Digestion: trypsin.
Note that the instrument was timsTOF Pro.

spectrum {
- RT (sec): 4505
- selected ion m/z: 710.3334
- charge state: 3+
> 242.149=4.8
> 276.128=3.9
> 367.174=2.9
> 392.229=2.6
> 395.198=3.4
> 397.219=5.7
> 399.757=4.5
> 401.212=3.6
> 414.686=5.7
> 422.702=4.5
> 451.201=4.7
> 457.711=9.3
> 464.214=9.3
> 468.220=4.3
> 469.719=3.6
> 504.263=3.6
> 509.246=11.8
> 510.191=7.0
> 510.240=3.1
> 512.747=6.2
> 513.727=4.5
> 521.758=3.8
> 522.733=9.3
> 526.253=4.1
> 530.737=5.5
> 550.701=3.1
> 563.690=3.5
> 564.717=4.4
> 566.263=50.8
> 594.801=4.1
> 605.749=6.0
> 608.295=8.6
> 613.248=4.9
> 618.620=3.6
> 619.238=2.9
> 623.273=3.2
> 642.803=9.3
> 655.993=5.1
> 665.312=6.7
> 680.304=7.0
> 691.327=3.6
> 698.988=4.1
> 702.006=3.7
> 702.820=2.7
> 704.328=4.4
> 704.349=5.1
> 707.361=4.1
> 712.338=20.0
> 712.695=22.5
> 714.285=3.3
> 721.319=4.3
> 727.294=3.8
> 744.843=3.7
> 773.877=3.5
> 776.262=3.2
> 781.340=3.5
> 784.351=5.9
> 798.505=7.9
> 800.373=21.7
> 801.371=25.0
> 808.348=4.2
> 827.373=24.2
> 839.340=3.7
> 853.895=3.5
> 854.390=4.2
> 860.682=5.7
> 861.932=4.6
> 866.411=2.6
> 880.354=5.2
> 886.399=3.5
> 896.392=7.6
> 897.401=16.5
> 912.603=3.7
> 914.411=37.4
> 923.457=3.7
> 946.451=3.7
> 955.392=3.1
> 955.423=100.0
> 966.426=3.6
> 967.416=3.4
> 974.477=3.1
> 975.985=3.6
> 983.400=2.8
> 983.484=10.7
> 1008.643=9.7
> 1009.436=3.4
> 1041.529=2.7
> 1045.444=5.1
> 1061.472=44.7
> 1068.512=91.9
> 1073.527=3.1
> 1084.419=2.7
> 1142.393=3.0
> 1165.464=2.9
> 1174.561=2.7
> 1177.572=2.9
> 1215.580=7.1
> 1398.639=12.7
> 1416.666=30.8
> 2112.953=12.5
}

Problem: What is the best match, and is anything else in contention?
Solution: {"AADHDLGFQIFNSFGNGYR": "99%"}

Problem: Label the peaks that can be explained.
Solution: 955.423 b9, 1068.512 b10, 566.263 y5, 1061.472 y9, 914.411 y8, 1416.666 b13, 827.373 b8, 800.373 y7, 897.401 y8-NH3, 1398.639 b13-H2O, 509.246 y4, 457.711 y8^2+, 522.733 y9-NH3^2+, 642.803 y11-H2O^2+, 608.295 b11^2+, 896.392 b17^2+, 1215.580 b11, 680.304 b7, 510.191 b5, 665.312 b12^2+, 242.149 int. QI, 704.328 parent-H2O^3+, 526.253 b10-NH3^2+, 744.843 y13-H2O^2+, 395.198 y3, 623.273 b6, 1174.561 y10

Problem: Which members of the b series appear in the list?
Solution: b5, b6, b7, b8, b9, b10, b11, b12, b13 and b17.